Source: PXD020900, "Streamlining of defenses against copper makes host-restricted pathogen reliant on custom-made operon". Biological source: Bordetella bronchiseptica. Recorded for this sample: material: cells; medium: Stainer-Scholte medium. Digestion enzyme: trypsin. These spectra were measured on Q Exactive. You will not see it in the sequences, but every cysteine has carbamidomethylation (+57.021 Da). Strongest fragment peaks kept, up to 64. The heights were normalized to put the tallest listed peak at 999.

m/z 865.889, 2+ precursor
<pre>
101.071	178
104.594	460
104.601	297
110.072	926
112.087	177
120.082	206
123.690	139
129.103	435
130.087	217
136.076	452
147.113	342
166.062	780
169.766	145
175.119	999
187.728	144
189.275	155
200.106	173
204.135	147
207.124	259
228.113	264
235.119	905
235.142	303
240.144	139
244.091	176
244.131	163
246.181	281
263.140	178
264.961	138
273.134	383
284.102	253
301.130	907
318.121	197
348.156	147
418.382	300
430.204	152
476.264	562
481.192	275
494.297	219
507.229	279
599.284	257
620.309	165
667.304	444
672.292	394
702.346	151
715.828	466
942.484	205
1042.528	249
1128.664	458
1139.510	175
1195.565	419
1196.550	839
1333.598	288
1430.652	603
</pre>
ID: YHPHGDQAAYDAMVR (90%)
Monoisotopic mass: 1729.7631 Da | Protein match: DNA topoisomerase 4 subunit A (parC, A0ABR4RCH6) | Order not fixed by the main ion series: Y1-H2, D6-D11, A12-V14
Peak labels: 175.119 y1, 110.072 Imm-H, 301.130 b2, 1196.550 y11, 1430.652 y13, 476.264 y4, 715.828 y13++, 136.076 Imm-Y, 667.304 y12++, 273.134 a2, 1333.598 y12, 101.071 Imm-Q, 112.087 Imm-R-NH3, 1139.510 y10